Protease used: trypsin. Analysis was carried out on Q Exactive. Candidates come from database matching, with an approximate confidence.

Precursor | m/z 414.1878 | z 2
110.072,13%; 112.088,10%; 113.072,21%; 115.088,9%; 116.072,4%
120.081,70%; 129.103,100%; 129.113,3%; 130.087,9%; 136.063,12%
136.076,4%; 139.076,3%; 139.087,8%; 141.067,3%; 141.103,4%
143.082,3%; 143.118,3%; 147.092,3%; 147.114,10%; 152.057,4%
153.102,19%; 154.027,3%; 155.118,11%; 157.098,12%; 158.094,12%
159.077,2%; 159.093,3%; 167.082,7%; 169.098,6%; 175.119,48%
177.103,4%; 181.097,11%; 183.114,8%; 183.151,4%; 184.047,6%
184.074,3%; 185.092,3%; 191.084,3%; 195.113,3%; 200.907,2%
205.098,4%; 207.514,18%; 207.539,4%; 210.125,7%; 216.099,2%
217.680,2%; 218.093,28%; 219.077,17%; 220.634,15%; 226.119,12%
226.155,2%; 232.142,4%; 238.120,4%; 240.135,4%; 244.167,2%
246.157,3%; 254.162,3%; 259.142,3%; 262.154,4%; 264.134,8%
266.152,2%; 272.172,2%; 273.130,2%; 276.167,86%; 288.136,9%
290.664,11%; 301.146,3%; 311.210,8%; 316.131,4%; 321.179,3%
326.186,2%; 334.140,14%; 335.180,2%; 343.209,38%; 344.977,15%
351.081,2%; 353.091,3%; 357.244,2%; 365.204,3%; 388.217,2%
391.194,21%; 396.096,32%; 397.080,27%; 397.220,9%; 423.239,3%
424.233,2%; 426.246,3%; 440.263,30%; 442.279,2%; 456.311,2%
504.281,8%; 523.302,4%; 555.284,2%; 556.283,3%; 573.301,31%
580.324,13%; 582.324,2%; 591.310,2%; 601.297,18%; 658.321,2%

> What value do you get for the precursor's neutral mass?
The expression (m/z − 1.00728) × 2 evaluates to 826.361 Da.

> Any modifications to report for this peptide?
Yes. What should be reported: phosphorylation on S3.

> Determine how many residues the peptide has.
Its length is 7 residues.

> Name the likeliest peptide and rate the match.
1) GVS(+79.97)LDTR 99%

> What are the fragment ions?
112.088 = Imm-R-NH3, 129.103 = a2, 129.113 = Imm-R, 139.087 = b2-H2O, 157.098 = b2, 158.094 = y1-NH3, 175.119 = y1, 226.119 = b3-H3PO4, 259.142 = y2-NH3, 276.167 = y2, 391.194 = y3, 504.281 = y4, 573.301 = y5-H3PO4

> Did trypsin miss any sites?
None.

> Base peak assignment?
The peak at m/z 129.103 is a2: the first 2 residues (GV), charge 1+, minus CO.